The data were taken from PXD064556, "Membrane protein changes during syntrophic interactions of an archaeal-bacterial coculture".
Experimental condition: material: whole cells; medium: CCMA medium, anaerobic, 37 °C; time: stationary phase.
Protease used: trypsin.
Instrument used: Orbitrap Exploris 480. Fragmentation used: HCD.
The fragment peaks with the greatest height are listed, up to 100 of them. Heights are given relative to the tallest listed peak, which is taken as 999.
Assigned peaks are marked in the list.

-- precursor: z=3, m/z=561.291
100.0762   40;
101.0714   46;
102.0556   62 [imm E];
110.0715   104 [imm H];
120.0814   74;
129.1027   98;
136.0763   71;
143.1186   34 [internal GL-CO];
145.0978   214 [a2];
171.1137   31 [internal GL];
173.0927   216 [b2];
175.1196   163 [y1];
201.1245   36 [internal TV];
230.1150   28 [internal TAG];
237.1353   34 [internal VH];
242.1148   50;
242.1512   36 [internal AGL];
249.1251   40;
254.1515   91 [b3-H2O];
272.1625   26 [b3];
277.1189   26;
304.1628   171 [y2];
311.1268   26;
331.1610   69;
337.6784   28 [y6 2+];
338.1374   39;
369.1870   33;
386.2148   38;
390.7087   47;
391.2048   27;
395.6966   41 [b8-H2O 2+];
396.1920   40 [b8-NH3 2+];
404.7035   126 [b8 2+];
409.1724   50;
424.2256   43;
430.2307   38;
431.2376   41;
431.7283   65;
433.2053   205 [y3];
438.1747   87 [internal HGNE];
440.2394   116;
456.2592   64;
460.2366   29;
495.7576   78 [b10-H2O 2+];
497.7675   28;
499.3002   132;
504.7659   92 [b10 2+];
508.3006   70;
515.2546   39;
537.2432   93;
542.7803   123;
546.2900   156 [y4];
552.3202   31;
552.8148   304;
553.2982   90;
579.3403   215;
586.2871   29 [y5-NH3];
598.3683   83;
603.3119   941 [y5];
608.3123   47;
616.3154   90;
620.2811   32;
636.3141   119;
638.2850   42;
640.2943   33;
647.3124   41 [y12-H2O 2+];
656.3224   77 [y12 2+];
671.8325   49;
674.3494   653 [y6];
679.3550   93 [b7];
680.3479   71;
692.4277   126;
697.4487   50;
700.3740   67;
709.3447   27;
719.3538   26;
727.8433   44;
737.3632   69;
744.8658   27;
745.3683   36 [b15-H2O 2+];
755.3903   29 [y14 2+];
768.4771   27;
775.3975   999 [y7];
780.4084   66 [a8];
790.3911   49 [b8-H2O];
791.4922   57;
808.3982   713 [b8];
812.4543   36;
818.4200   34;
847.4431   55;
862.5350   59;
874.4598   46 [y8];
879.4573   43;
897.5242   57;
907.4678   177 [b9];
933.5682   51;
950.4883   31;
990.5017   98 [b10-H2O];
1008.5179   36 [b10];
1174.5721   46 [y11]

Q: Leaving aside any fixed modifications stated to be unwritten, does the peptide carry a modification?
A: No modifications to list.

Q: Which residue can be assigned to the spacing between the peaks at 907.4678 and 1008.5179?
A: A difference of 101.0501 is observed; it matches threonine (T), residue mass 101.0477.

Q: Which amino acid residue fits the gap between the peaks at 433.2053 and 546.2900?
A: That is a gap of 113.0847, so it matches leucine or isoleucine (L/I) (residue mass 113.0841).

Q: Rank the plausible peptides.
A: ATVVHGNEVTAGLEER
Estimated probability: 0.99
Other candidates: -
Probable co-eluting peptide: STAAVLPLGHR/2 at m/z 561.33, with 331.1610 (b4); 430.2307 (b5); 579.3403 (y5); 692.4277 (y6); 791.4922 (y7); 862.5350 (y8); 933.5682 (y9)